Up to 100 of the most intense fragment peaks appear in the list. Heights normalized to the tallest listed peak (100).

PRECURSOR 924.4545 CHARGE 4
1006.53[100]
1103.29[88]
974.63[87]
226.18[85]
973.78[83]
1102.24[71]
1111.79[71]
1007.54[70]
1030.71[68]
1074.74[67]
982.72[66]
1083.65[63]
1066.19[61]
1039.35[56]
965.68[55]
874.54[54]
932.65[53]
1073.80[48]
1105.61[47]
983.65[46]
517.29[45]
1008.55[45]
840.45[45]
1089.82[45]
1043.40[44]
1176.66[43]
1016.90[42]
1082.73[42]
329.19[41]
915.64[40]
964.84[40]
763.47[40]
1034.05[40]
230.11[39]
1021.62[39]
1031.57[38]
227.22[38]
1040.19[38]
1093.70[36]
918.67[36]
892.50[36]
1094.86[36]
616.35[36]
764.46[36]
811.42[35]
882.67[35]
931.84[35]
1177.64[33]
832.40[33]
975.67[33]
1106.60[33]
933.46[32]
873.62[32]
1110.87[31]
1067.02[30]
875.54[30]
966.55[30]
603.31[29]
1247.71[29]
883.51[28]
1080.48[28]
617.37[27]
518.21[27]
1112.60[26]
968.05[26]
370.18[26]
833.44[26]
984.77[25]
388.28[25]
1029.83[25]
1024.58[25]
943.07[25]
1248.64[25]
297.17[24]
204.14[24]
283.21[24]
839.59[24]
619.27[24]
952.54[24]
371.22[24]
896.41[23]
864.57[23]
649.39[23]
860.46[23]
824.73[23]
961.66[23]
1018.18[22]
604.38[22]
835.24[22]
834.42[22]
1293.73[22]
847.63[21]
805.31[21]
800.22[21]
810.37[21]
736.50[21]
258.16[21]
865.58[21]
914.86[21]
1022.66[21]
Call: QRCPAGVVPACHNSEDTVTISGPQAAVNEFVEQLK
ID confidence: 99%
PTMs: none | Calculated monoisotopic mass: 3693.7879 Da | Explained intensity: 21% | Bonds covered: 12 of 34 | Protein match: Fatty acid synthase (Fasn, P19096) | Order not shown by the fragments: Q1-V8, P9-E15, D16-T17, V18-S21, G22-Q24, E32-K35
Labelled peaks:
y8: 1006.53
y8 M+1: 1007.54
b21(2+): 1083.65
y18(2+): 965.68
y20(2+): 1073.80
y9: 1105.61
y4: 517.29
y10: 1176.66
y6: 763.47
y7: 892.50
y5: 616.35
b8: 811.42
y10 M+1: 1177.64
y9 M+1: 1106.60
y11: 1247.71
b3-18 or y3-18: 370.18
y3 or b3: 388.28
y11 M+1: 1248.64

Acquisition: In terms of species, the sample is from Mus musculus. Experimental condition: material: pancreatic cancer cells; genotype: wild type (parental); extract: cell surface biotinylation enrichment. The proteins were cleaved with trypsin. Instrument used: Orbitrap Fusion Lumos. Fragmentation used: HCD. Expect fragment mass errors of up to 0.5 m/z.